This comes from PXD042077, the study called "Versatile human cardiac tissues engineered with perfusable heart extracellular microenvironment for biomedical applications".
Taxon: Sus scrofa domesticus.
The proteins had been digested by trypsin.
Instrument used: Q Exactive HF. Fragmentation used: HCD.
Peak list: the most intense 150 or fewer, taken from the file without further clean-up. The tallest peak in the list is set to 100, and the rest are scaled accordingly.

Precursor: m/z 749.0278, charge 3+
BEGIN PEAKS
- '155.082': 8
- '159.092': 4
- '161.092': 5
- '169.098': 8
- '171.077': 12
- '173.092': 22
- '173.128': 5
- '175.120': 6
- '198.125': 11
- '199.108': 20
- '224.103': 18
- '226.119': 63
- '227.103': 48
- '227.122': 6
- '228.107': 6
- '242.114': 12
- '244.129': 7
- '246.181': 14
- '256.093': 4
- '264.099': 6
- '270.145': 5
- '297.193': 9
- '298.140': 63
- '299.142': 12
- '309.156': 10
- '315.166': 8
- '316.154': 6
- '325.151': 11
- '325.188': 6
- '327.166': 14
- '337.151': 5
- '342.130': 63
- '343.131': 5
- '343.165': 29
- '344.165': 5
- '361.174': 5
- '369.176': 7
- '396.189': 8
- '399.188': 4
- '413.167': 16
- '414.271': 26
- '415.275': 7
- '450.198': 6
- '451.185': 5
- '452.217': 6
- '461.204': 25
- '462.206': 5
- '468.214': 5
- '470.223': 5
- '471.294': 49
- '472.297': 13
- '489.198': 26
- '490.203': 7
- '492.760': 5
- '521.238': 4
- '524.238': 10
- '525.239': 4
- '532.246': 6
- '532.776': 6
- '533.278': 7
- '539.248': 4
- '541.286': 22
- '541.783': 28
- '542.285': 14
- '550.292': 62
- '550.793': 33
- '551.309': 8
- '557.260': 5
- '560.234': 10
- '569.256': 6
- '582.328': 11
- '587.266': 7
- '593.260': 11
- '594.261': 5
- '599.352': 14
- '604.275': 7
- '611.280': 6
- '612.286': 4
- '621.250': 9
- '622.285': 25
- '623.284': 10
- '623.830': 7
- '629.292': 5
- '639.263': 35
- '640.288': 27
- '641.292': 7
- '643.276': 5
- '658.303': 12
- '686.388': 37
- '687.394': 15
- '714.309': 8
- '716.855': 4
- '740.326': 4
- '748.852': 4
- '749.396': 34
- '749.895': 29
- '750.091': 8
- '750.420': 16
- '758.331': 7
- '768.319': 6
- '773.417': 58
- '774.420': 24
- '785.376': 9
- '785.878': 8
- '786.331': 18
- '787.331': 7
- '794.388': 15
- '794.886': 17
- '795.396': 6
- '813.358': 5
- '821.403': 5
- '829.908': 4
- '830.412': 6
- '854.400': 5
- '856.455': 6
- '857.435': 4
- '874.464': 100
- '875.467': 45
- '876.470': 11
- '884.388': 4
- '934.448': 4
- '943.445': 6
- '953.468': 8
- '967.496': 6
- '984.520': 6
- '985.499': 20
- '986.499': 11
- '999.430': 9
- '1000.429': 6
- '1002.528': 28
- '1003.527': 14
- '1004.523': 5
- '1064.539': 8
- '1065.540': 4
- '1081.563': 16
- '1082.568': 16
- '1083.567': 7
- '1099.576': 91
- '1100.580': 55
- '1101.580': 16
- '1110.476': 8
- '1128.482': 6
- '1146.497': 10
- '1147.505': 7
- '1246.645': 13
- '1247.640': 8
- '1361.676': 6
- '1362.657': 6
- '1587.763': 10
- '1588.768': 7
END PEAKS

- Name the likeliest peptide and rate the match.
  ATSTPEAPEDFPQTSSQGPAVK, probability 99%

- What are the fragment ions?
  m/z 874.464: y9
m/z 1099.576: y11
m/z 226.119: internal-PQ
m/z 342.130: internal-PED
m/z 298.140: internal-PEA
m/z 550.292: y11(2+)
m/z 773.417: y8
m/z 1100.580: y11 M+1
m/z 471.294: y5
m/z 227.103: internal-PE
m/z 875.467: y9 M+1
m/z 686.388: y7
m/z 639.263: internal-PEAPED
m/z 550.793: y11(2+) M+1
m/z 343.165: b4-18
m/z 1002.528: y10
m/z 541.783: y11-17(2+)
m/z 414.271: y4
m/z 489.198: internal-PEDF
m/z 774.420: y8 M+1
m/z 173.092: b2
m/z 541.286: y11-18(2+)
m/z 985.499: y10-17
m/z 199.108: internal-TP
m/z 794.886: y15(2+) M+1
m/z 1081.563: y11-18
m/z 1101.580: y11 M+2
m/z 413.167: internal-APED
m/z 1082.568: y11-18 M+1
m/z 794.388: y15(2+)
m/z 687.394: y7 M+1
m/z 1003.527: y10 M+1
m/z 542.285: y11-17(2+) M+1
m/z 599.352: y6
m/z 327.166: internal-PQT
m/z 246.181: y2
m/z 1246.645: y12
m/z 472.297: y5 M+1
m/z 299.142: internal-PEA M+1
m/z 242.114: b3-18
m/z 658.303: b7
m/z 198.125: internal-PQ-28
m/z 986.499: y10-17 M+1
m/z 582.328: y6-17
m/z 876.470: y9 M+2
m/z 524.238: internal-PEAPE
m/z 1587.763: y15
m/z 1146.497: b11
m/z 309.156: internal-PQT-18
m/z 999.430: b10
m/z 785.376: y15-18(2+)
m/z 714.309: internal-PEDFPQ
m/z 785.878: y15-18(2+) M+1
m/z 1247.640: y12 M+1
m/z 169.098: internal-AP
m/z 155.082: b2-18
m/z 1588.768: y15 M+1
m/z 415.275: y4 M+1
m/z 587.266: b6
m/z 1083.567: y11-18 M+2
m/z 490.203: internal-PEDF M+1
m/z 1147.505: b11 M+1
m/z 623.830: y12(2+)
m/z 984.520: y10-18
m/z 1128.482: b11-18
m/z 228.107: internal-PE M+1
m/z 1000.429: b10 M+1
m/z 830.412: y16(2+) M+1
m/z 856.455: y9-18
m/z 569.256: b6-18
m/z 1361.676: y13
m/z 227.122: internal-PQ M+1
m/z 325.188: internal-GPAV
m/z 361.174: b4
m/z 492.760: y10-18(2+)
m/z 343.131: internal-PED M+1
m/z 1004.523: y10 M+2
m/z 344.165: b4-18 M+1
m/z 629.292: internal-PQTSSQ
m/z 857.435: y9-17
m/z 829.908: y16(2+)
m/z 934.448: y18-17(2+)
m/z 399.188: internal-TPEA
m/z 525.239: internal-PEAPE M+1